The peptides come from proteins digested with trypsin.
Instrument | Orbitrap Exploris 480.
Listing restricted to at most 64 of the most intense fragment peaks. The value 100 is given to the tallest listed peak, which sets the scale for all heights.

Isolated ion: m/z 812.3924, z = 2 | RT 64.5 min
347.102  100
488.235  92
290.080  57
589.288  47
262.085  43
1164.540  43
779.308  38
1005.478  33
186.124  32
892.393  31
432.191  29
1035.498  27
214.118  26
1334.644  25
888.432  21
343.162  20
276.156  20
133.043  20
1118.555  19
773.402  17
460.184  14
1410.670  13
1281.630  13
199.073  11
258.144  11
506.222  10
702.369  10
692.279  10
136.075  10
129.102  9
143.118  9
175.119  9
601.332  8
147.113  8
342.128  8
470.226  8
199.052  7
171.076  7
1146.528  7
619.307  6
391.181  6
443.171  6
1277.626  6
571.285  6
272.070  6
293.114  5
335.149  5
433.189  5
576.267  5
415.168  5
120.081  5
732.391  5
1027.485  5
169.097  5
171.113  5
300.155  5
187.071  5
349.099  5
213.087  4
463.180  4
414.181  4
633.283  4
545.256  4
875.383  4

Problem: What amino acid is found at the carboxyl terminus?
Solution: Arginine [R].

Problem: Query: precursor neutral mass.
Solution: 1622.770 Da, the result of (m/z minus 1.00728) times 2.

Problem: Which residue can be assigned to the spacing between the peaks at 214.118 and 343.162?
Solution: The gap equals 129.044 and corresponds to glutamate (E), which has a residue mass of 129.043.

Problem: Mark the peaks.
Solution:
779.308  y6
1005.478  y8
186.124  a2
892.393  y7
214.118  b2
343.162  b3
133.043  Imm-C(cam)
1118.555  y9
1410.670  y11
1281.630  y10
506.222  b4
692.279  y5
136.075  Imm-Y
175.119  y1
619.307  b5
335.149  y2
732.391  b6

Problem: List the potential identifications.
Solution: NVEYLLLSNNEC[Carbamidomethyl]R [0.99]
Probable second peptide in the scan: C[Carbamidomethyl]EGIEFDAITPDEK (2+), giving y1 147.113, y2 276.156, b2 290.080, b3 347.102, y3 391.181, b4 460.184, y4 488.235, y6 702.369, y7 773.402, y8 888.432, y9 1035.498, y10 1164.540, y11 1277.626, y12 1334.644